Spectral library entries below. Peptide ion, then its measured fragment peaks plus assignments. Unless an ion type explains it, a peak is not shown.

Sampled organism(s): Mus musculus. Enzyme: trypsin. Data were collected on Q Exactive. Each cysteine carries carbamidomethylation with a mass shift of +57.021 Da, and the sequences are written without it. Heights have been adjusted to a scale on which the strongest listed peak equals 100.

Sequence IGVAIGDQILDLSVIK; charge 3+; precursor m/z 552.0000
• 101.071/13 = immonium Q
• 129.102/10 = y1-H2O
• 130.086/6 = y1-NH3
• 147.113/16 = y1
• 157.097/4 = internal GV
• 157.134/9 = internal AI-CO
• 171.113/15 = b2
• 173.056/12 = internal GD
• 183.113/4 = internal LS-H2O
• 185.128/5 = internal AI
• 201.123/9 = internal LS
• 228.134/13 = internal GVA
• 229.117/10 = internal LD
• 244.093/7 = internal DQ
• 260.197/19 = y2
• 270.181/17 = b3
• 286.139/4 = internal IGD
• 298.140/11 = internal DLS-H2O
• 301.114/11 = internal GDQ
• 313.223/12 = a4
• 316.152/6 = internal DLS
• 341.218/34 = b4
• 355.233/6 = internal QIL
• 357.178/5 = internal DQI
• 359.266/8 = y3
• 394.250/6 = y7²⁺
• 414.198/13 = internal IGDQ
• 415.219/10 = internal DLSV
• 426.307/9 = a5
• 429.235/4 = internal LDLS
• 446.297/20 = y4
• 454.303/16 = b5
• 505.816/4 = y9-H2O²⁺
• 511.325/4 = b6
• 559.381/33 = y5
• 608.340/5 = b7-H2O
• 626.352/8 = b7
• 674.408/78 = y6
• 726.412/6 = a8
• 736.398/11 = b8-H2O
• 754.408/37 = b8
• 787.492/100 = y7
• 867.493/11 = b9
• 900.576/19 = y8
• 1200.679/6 = y11
Confidence in the match: 99%

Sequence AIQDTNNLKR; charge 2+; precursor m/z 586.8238
• 101.071/29 = immonium Q
• 112.088/1 = immonium R-NH3
• 157.134/100 = a2
• 158.093/3 = y1-NH3
• 175.119/26 = y1
• 185.128/30 = b2
• 198.088/1 = internal TN-H2O
• 216.099/1 = internal TN
• 242.150/4 = internal IQ
• 244.093/13 = internal QD
• 303.215/8 = y2
• 313.187/10 = b3
• 373.218/6 = y6²⁺
• 416.297/6 = y3
• 428.216/3 = b4
• 430.733/3 = y7²⁺
• 485.757/39 = y8-H2O²⁺
• 486.250/66 = y8-NH3²⁺
• 494.762/40 = y8²⁺
• 529.265/2 = b5
• 530.344/7 = y4
• 542.791/1 = y9-NH3²⁺
• 551.305/17 = y9²⁺
• 577.813/5 = p-H2O²⁺
• 578.314/10 = p-NH3²⁺
• 627.359/2 = y5-NH3
• 644.383/14 = y5
• 727.420/1 = y6-H2O
• 728.403/4 = y6-NH3
• 745.431/31 = y6
• 842.448/3 = y7-H2O
• 843.430/6 = y7-NH3
• 860.457/66 = y7
• 970.499/4 = y8-H2O
• 971.491/23 = y8-NH3
• 988.516/73 = y8
Confidence in the match: 99%

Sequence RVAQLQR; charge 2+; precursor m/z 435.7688
• 101.071/12 = immonium Q
• 112.087/21 = immonium R-NH3
• 157.108/15 = y1-H2O
• 158.092/15 = y1-NH3
• 175.119/60 = y1
• 284.682/4 = b5²⁺
• 286.151/9 = y2-NH3
• 303.178/4 = y2
• 327.213/6 = b3
• 427.254/100 = p-NH3²⁺
• 455.272/20 = b4
• 540.362/13 = a5
• 551.332/6 = b5-NH3
• 568.355/20 = b5
• 615.358/24 = y5
• 668.423/11 = a6
• 679.391/5 = b6-NH3
• 696.415/26 = b6
• 714.427/32 = y6
Confidence in the match: 99%

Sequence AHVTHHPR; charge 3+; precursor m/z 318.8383
• 110.072/100 = immonium H
• 112.087/2 = immonium R-NH3
• 158.093/2 = y1-NH3
• 173.128/3 = internal VT-CO
• 175.119/22 = y1
• 181.108/12 = a2
• 201.123/2 = internal VT
• 205.119/28 = y3²⁺
• 209.103/31 = b2
• 209.138/6 = internal HV-CO
• 211.120/2 = internal TH-CO
• 235.118/3 = internal HP
• 237.134/8 = internal HV
• 239.114/5 = internal TH
• 254.161/2 = y2-H2O
• 255.145/5 = y2-NH3
• 272.171/65 = y2
• 275.125/2 = internal HH
• 295.159/27 = y7³⁺
• 308.171/7 = b3
• 324.172/9 = y5²⁺
• 338.182/5 = internal HVT
• 364.701/1 = y6-H2O²⁺
• 373.706/13 = y6²⁺
• 376.174/1 = internal THH
• 391.210/5 = b4-H2O
• 392.207/2 = y3-NH3
• 409.229/28 = y3
• 442.236/5 = y7²⁺
• 475.241/6 = internal HVTH
• 528.268/3 = b5-H2O
• 647.337/7 = y5
• 746.403/2 = y6
Confidence in the match: 99%

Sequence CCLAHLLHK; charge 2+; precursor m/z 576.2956
• 110.072/69 = immonium H
• 129.102/100 = y1-H2O
• 130.086/26 = y1-NH3
• 133.043/44 = a1
• 147.113/46 = y1
• 266.161/30 = y2-H2O
• 284.169/44 = y2
• 293.074/11 = a2
• 321.069/66 = b2
• 322.187/17 = internal LAH
• 397.256/24 = y3
• 434.153/33 = b3
• 435.270/11 = internal LAHL
• 496.277/13 = y8²⁺
• 503.239/13 = b8²⁺
• 505.191/11 = b4
• 510.338/20 = y4
• 567.288/45 = p-H2O²⁺
• 567.784/47 = p-NH3²⁺
• 642.248/20 = b5
• 647.396/40 = y5
• 718.436/40 = y6
• 727.340/13 = a6
• 755.333/34 = b6
• 831.519/44 = y7
• 868.412/40 = b7
• 1005.471/15 = b8
Confidence in the match: 99%